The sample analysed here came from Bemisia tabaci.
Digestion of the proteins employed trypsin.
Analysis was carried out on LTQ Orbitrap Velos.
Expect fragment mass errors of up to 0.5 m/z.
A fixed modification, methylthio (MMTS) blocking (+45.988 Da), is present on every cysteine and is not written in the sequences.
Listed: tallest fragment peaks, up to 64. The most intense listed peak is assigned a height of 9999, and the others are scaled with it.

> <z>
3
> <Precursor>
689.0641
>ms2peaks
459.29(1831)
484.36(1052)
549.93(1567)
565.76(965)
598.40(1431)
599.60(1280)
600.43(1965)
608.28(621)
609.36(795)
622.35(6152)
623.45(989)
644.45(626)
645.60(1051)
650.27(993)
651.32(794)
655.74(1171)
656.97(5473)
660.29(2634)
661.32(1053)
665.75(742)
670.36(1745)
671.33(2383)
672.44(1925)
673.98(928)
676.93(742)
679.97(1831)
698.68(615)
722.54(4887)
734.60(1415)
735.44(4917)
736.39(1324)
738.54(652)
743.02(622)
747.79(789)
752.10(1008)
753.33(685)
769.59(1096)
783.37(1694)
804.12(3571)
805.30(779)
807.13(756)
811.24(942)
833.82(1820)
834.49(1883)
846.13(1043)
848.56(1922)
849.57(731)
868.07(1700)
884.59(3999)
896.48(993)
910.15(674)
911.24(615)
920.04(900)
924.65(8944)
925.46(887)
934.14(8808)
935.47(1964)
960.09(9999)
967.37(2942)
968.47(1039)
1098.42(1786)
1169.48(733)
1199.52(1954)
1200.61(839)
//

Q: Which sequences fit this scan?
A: VVVTGAAGQIAYSLIYQLAK [99%]

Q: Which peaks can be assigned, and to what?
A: b19++ 960.09; b18++ 924.65; y18++ 934.14; y5 622.35; b14-H2O++ 656.97; y6 735.44; b15++ 722.54; y17++ 884.59; b16++ 804.12; b13-H2O++ 600.43; y8 935.47; y7 848.56; y4 459.29; y16++ 833.82; b17++ 868.07; b9 783.37; y9++ 549.93; b7 598.40; y13++ 734.60; y6 13C 736.39; b11++ 484.36; b10 896.48; y5 13C 623.45; b12++ 565.76; b13++ 609.36; b14++ 665.75; y10 1169.48; y7 13C 849.57

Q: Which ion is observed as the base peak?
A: The m/z 960.09 peak is b19++, meaning the first 19 residues (VVVTGAAGQIAYSLIYQLA), charge 2+.